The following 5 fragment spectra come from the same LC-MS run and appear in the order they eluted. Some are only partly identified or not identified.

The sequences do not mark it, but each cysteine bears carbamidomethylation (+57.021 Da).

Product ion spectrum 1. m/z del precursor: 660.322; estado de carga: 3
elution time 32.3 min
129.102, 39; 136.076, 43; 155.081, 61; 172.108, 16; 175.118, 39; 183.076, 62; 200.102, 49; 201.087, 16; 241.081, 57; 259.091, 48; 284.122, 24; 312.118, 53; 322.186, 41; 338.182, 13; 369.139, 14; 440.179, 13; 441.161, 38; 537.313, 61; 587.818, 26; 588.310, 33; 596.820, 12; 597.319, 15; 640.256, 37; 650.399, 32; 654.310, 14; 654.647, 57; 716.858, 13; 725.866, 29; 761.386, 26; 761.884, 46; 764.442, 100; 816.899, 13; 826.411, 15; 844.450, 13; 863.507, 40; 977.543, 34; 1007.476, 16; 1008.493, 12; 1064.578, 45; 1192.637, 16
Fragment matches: [(175.118, "y1"), (322.186, "y2"), (537.313, "y4"), (650.399, "y5"), (764.442, "y6"), (863.507, "y7"), (977.543, "y8"), (1064.578, "y9"), (1192.637, "y10"), (596.820, "y10^2"), (725.866, "y12^2"), (761.386, "y13^2"), (200.102, "b2"), (587.818, "y10-18^2"), (588.310, "y10-17^2"), (716.858, "y12-18^2"), (816.899, "y14-18^2"), (183.076, "b2-17"), (312.118, "b3-17"), (440.179, "b4-18"), (441.161, "b4-17"), (640.256, "b6-18"), (172.108, "a2"), (654.310, "prec-18^3"), (654.647, "prec-17^3"), (201.087, "int(AE)"), (241.081, "int(EE-18)"), (259.091, "int(EE)"), (597.319, "y10^2 isotope"), (761.884, "y13^2 isotope")]
Top hit: QAEEAEEQSNVNLSKFR
Reliability: 99%
Modified residues: none
Intensity explained: 81%
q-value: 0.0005
Protein: Myosin-1 (MYH1, P12882)

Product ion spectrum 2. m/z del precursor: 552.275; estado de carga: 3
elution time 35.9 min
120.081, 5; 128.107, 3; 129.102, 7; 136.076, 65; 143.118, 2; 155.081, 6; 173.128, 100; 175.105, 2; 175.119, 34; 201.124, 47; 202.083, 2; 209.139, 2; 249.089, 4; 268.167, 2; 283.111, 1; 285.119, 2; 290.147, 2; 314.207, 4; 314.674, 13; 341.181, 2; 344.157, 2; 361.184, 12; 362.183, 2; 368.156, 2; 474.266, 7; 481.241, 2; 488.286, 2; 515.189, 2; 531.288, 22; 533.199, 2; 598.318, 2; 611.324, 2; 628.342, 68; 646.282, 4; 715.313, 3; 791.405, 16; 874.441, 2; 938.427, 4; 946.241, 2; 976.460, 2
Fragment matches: nothing assigned
Top hit: no confident match

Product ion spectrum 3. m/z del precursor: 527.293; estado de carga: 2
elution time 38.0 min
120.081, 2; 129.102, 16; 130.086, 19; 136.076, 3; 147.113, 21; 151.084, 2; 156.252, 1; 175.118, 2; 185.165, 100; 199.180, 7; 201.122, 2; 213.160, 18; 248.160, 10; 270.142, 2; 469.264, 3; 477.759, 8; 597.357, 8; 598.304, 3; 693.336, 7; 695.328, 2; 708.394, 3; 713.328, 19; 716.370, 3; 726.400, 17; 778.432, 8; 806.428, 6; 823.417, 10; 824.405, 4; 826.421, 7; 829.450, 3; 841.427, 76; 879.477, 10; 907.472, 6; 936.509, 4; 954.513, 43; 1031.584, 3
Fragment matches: [(175.118, "y1"), (713.328, "y6"), (841.427, "y7"), (954.513, "y8"), (477.759, "y8^2"), (213.160, "b2"), (695.328, "y6-18"), (823.417, "y7-18"), (824.405, "y7-17"), (936.509, "y8-18"), (185.165, "a2")]
Top hit: VLKAQSDHR
Reliability: 70%
Other contenders: other (confidence 30%)

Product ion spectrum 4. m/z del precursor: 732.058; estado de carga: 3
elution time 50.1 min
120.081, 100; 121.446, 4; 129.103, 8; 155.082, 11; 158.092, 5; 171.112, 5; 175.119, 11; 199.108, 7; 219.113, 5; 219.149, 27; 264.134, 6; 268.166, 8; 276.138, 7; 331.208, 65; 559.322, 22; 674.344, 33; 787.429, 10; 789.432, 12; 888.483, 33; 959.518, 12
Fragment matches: [(175.119, "y1"), (331.208, "y3"), (559.322, "y5"), (674.344, "y6"), (787.429, "y7"), (888.483, "y8"), (959.518, "y9"), (789.432, "b7"), (158.092, "y1-17"), (219.149, "a2"), (155.082, "int(PG)"), (171.112, "int(GL)"), (199.108, "int(PT)"), (219.113, "int(FA)"), (268.166, "int(PGL)"), (276.138, "int(M[+15.9949]K)"), (120.081, "imm. F")]
Top hit: VFM[+15.9949]KPGLPTTFATLDIDGVR
Reliability: 90%
Modified residues: oxidation on M3
Intensity explained: 95%
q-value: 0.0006
Protein: Gephyrin (GPHN, Q9NQX3)

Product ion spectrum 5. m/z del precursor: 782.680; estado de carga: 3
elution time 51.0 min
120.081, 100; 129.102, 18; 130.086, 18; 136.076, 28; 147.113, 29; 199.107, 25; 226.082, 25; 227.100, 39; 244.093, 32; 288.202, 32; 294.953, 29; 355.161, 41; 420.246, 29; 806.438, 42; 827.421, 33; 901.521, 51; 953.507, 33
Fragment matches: [(147.113, "y1"), (420.246, "y4"), (806.438, "y8"), (953.507, "y9"), (244.093, "b2"), (129.102, "y1-18"), (130.086, "y1-17"), (226.082, "b2-18"), (199.107, "int(EP-28)"), (227.100, "int(EP)"), (355.161, "int(PEQ)"), (120.081, "imm. F"), (136.076, "imm. Y")]
Top hit: NEYDDLCEPEQFGVVMSSVK
Reliability: 90%
Modified residues: only the fixed ones
Intensity explained: 76%
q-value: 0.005
Protein: Protein diaphanous homolog 2 (DIAPH2, O60879)

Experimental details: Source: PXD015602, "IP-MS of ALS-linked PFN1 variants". Species sampled: Homo sapiens. Peptides were produced with trypsin as the protease. Recorded with HCD fragmentation (instrument: Q Exactive).